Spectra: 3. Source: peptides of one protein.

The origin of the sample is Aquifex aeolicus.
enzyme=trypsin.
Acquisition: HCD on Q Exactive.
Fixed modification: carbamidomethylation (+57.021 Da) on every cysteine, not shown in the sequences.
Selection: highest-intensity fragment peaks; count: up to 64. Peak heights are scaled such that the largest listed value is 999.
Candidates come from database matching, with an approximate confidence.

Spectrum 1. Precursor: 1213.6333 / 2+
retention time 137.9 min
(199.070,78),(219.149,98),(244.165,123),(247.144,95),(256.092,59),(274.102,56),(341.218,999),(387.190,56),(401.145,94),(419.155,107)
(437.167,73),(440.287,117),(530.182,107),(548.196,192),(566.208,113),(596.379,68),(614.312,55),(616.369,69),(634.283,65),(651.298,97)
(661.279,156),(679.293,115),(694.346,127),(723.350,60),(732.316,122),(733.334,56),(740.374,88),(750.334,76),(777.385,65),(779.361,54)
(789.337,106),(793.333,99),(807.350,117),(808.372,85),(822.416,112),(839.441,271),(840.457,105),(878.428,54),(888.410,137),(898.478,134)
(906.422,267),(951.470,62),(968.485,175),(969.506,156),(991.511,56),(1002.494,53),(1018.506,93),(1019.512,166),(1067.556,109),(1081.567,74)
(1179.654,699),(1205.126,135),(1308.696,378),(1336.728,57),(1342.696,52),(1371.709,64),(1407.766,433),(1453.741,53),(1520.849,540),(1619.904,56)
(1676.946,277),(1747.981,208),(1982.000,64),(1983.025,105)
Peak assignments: y2 = 244.165 | internal GSE-H2O = 256.092 | internal GSE = 274.102 | y3 = 341.218 | internal GSEI = 387.190 | b4-H2O = 419.155 | b4 = 437.167 | y4 = 440.287 | b5-H2O = 548.196 | b5 = 566.208 | y6 = 596.379 | a6 = 651.298 | b6-H2O = 661.279 | b6 = 679.293 | b7-H2O = 732.316 | b7 = 750.334 | a8 = 779.361 | b8-H2O = 789.337 | b8 = 807.350 | a9 = 878.428 | b9-H2O = 888.410 | y9 = 898.478 | b9 = 906.422 | a10 = 991.511 | b10 = 1019.512 | y12 = 1179.654 | parent-NH3++ = 1205.126 | y13 = 1308.696 | y14 = 1407.766 | y15 = 1520.849 | y16 = 1619.904 | y17 = 1676.946 | y18 = 1747.981
Peptide call: EYGSEIAGVIVEPIAGNMGVVPPK
Estimated probability: 0.99

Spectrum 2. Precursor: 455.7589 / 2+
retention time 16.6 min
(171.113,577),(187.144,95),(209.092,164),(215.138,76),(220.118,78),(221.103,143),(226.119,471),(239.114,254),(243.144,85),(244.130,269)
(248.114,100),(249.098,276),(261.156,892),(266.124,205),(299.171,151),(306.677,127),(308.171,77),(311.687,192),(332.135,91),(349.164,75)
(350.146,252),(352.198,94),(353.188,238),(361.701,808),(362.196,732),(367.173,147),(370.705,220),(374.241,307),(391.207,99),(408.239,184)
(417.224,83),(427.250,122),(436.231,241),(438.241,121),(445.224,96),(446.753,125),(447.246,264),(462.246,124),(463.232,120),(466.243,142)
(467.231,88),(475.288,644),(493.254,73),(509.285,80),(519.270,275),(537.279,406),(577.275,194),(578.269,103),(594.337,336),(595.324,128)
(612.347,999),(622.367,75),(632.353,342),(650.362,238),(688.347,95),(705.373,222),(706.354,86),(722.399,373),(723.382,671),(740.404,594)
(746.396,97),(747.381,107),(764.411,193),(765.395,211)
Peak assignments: b2 = 171.113 | internal TI-CO = 187.144 | internal TI = 215.138 | internal HT-H2O = 221.103 | internal HT = 239.114 | y2-H2O = 243.144 | y2-NH3 = 244.130 | y2 = 261.156 | internal QH = 266.124 | b3 = 299.171 | y5++ = 306.677 | internal QHT-H2O = 349.164 | internal HTI = 352.198 | y6-H2O++ = 361.701 | y6-NH3++ = 362.196 | internal QHT = 367.173 | y6++ = 370.705 | y3 = 374.241 | y7++ = 427.250 | b4 = 436.231 | parent-H2O++ = 446.753 | parent-NH3++ = 447.246 | internal HTIN = 466.243 | y4 = 475.288 | a5 = 509.285 | b5-H2O = 519.270 | b5 = 537.279 | y5-H2O = 594.337 | y5-NH3 = 595.324 | y5 = 612.347 | a6 = 622.367 | b6-H2O = 632.353 | b6 = 650.362 | y6-H2O = 722.399 | y6-NH3 = 723.382 | y6 = 740.404 | b7-H2O = 746.396 | b7-NH3 = 747.381 | b7 = 764.411
Peptide call: GIQHTINK
Estimated probability: 0.99

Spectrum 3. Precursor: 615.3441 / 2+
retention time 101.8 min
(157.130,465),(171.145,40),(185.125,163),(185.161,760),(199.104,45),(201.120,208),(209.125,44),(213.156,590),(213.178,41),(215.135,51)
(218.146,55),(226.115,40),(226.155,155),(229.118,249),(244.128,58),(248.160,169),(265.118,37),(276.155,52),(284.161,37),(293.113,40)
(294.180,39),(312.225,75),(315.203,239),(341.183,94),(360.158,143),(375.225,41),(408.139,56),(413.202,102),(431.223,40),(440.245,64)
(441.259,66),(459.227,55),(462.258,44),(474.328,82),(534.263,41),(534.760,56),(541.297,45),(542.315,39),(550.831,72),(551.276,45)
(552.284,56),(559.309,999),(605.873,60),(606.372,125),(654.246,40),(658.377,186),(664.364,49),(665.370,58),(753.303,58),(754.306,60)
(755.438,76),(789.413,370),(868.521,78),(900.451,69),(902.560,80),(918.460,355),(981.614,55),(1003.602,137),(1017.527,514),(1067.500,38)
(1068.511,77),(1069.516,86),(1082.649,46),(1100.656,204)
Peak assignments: b2 = 213.156 | y2 = 276.155 | internal VPS = 284.161 | b3 = 312.225 | internal VEM = 360.158 | y3 = 375.225 | internal PSVE = 413.202 | internal VVEM = 459.227 | y4 = 462.258 | y5-H2O = 541.297 | y5 = 559.309 | y6 = 658.377 | y7 = 789.413 | y8-H2O = 900.451 | y8 = 918.460 | y9 = 1017.527
Peptide call: LVVEMVPSVEK
Estimated probability: 0.99

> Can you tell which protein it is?
Glutamate-1-semialdehyde 2,1-aminomutase (hemL, O66998).

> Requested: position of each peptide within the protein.
LVVEMVPSVEK (97-107), EYGSEIAGVIVEPIAGNMGVVPPK (192-215), GIQHTINK (342-349).

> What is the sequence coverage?
Out of 424 residues, 43; that is 10%.